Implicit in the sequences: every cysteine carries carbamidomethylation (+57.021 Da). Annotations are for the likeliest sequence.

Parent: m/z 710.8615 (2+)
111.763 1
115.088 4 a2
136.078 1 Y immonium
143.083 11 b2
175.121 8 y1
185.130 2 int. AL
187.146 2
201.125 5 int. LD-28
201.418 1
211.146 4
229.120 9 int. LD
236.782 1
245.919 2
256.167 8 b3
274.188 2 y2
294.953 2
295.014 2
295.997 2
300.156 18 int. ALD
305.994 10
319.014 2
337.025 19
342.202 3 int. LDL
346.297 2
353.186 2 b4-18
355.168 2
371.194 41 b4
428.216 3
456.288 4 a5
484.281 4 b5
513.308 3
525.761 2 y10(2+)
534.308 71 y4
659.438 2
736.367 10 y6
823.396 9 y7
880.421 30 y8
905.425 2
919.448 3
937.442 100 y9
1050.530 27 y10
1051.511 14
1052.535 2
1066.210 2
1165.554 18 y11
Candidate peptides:
* AALDLGGSSDPYVR (prob. 99%)
Elemental formula: C61H97N17O22; Monoisotopic mass: 1419.6994 Da; Intensity explained: 82%; Bond coverage: 10 of 13; Protein's organism: Homo sapiens; Order taken from the database: S9-D10, P11-Y12

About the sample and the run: The sample derives from Homo sapiens. MS/MS fragmentation: HCD.